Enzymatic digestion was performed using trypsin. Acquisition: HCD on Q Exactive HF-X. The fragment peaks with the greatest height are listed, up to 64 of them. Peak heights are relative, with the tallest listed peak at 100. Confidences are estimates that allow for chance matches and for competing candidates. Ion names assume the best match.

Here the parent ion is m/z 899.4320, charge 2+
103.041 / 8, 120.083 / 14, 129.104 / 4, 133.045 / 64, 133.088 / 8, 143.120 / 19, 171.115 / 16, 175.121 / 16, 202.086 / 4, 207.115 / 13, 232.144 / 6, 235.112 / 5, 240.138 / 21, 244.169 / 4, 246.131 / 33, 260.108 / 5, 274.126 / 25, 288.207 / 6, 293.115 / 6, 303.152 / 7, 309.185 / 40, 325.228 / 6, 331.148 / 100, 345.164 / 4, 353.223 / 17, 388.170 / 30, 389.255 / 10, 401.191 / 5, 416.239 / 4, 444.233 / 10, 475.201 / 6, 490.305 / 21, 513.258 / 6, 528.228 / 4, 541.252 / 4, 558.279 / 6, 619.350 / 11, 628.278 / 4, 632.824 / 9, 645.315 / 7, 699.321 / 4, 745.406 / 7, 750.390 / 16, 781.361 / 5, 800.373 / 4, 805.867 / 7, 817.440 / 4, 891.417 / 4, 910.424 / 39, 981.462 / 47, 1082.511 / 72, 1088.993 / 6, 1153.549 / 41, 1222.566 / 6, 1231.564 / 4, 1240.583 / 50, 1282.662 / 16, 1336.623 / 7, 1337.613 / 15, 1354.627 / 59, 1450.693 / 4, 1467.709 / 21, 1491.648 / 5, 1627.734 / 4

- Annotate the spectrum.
  133.045 [C(cam) immonium], 143.120 [a2], 171.115 [b2], 175.121 [y1], 202.086 [int(NS)], 246.131 [int(C(+57.02)L-CO)], 260.108 [int(VC(+57.02))], 274.126 [int(C(+57.02)L)], 288.207 [y2], 303.152 [a3], 331.148 [b3], 388.170 [int(C(+57.02)LN)], 389.255 [y3], 416.239 [a4], 444.233 [b4], 475.201 [int(C(+57.02)LNS)], 490.305 [y4], 541.252 [b5-NH3], 558.279 [b5], 619.350 [y5], 645.315 [b6], 699.321 [b7-NH3], 750.390 [y6], 800.373 [b8-NH3], 805.867 [y14-NH3++], 910.424 [y7], 981.462 [y8], 1082.511 [y9], 1153.549 [y10], 1222.566 [y11-H2O], 1240.583 [y11], 1336.623 [y12-H2O], 1354.627 [y12], 1450.693 [y13-NH3], 1467.709 [y13], 1627.734 [y14]

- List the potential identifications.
  AVC(+57.02)LNSATAC(+57.02)METTLR
Certainty: 99%
Other contenders: nothing close

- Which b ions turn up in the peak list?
  b2, b3, b4, b5 and b6.

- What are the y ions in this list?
  y1, y2, y3, y4, y5, y6, y7, y8, y9, y10, y11, y12, y13 and y14.

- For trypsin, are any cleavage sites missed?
  No.

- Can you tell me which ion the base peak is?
  mz=331.148; ion=b3; description=the first 3 residues (AVC), charge 1+